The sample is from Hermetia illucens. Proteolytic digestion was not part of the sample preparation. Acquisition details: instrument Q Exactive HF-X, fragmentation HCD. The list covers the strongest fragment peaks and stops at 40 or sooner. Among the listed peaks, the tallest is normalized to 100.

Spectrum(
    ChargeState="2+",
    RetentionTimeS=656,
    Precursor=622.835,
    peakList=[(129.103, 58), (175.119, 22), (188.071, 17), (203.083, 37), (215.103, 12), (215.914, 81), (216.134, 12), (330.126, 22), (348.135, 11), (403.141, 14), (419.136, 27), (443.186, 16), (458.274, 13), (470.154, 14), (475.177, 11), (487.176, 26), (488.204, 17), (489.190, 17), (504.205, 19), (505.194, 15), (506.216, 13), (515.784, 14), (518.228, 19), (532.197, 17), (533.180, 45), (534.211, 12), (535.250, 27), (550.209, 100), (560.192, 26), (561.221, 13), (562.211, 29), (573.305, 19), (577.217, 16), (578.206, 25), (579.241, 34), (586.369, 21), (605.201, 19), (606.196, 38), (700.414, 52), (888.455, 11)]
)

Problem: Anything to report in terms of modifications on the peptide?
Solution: Negative.

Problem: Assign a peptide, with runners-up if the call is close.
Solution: VDDSKNAQIVR
Confidence: 99%

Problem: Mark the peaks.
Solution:
- y1, 175.12
- y5, 586.37
- y6, 700.41
- y8 2+, 458.27
- y9 2+, 515.78
- y10 2+, 573.31
- b2, 215.10
- b3, 330.13

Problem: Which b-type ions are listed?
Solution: b2 and b3.

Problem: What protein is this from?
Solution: Uncharacterized protein (HERILL_LOCUS6154, A0A7R8YRX8), residues 20 to 30.